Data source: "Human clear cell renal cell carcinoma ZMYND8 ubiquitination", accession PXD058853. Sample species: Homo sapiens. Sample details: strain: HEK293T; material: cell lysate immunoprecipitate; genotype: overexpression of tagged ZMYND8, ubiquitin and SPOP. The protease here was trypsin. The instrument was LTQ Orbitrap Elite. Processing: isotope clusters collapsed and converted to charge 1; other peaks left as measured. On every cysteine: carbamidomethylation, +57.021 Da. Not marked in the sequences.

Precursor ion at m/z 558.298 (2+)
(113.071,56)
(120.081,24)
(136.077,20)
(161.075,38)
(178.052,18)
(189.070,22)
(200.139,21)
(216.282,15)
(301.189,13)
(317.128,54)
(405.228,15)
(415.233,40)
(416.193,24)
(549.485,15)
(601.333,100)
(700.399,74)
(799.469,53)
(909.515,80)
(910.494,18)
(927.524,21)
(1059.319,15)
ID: GMQVVSVGGPGK
ID confidence: high
Modified residues: none
Elemental formula: C47H82N14O15S
Share of listed intensity explained: 73%
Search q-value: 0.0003
Source protein: Constitutive coactivator of PPAR-gamma-like protein 2 (FAM120C, Q9NX05)
Residues: 981-992
Species: Homo sapiens
Peptide ends: one end was not made by the enzyme
Order not shown by the fragments: G1-M2, S6-V7, P10-K12
Ion assignments:
(113.071,56) n/a
(120.081,24) n/a
(136.077,20) n/a
(161.075,38) a2
(178.052,18) n/a
(189.070,22) b2
(200.139,21) n/a
(216.282,15) n/a
(301.189,13) y3
(317.128,54) b3
(405.228,15) n/a
(415.233,40) y5
(416.193,24) b4
(549.485,15) n/a
(601.333,100) y7
(700.399,74) y8
(799.469,53) y9
(909.515,80) y10-H2O
(910.494,18) y10-NH3
(927.524,21) y10
(1059.319,15) n/a